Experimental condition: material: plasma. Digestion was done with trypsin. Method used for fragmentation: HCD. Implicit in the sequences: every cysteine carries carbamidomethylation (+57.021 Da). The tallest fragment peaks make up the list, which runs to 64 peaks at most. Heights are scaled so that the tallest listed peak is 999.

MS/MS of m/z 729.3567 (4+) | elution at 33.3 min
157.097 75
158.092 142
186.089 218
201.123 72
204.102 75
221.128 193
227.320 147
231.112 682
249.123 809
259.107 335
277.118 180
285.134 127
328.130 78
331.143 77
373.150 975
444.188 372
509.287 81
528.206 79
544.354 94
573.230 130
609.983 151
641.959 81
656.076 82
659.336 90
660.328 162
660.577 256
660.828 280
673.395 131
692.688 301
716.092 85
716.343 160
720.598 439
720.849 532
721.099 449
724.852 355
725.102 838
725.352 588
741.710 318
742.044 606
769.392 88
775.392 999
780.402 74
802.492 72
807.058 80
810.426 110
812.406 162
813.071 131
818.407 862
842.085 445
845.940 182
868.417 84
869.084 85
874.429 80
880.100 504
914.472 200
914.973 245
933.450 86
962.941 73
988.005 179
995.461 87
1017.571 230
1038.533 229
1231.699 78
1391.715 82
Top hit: EFNAETFTFHADICTLSEKERQIK, 99%
Calculated mass: 2913.3967 Da; Intensity explained: 72%; Bond coverage: 14 of 23; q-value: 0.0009; Order not fixed by the main ion series: E1-F2, D12-C14, T15-L16, S17-K19, R21-K24
Annotation: 158.09 = NA-CO internal, 186.09 = NA internal, 201.12 = LS internal, 249.12 = a2, 259.11 = b2-H2O, 277.12 = b2, 285.13 = FH internal, 373.15 = b3-H2O, 444.19 = b4-H2O, 509.29 = y8^2+, 544.35 = y4, 573.23 = b5-H2O, 609.98 = y15^3+, 660.33 = y22^4+, 660.58 = y22^4+ isotope, 660.83 = y22^4+ 2nd isotope, 673.40 = y5, 692.69 = y17^3+, 724.85 = precursor-H2O^4+, 725.10 = precursor-NH3^4+, 725.35 = precursor-NH3^4+ isotope, 741.71 = y18^3+, 742.04 = y18^3+ isotope, 775.39 = y19^3+, 810.43 = y13^2+, 818.41 = y20^3+, 842.09 = y21^3+, 845.94 = y14^2+, 880.10 = y22^3+, 914.47 = y15^2+, 914.97 = y15^2+ isotope, 988.01 = y16^2+, 1017.57 = y8, 1038.53 = y17^2+, 1231.70 = y10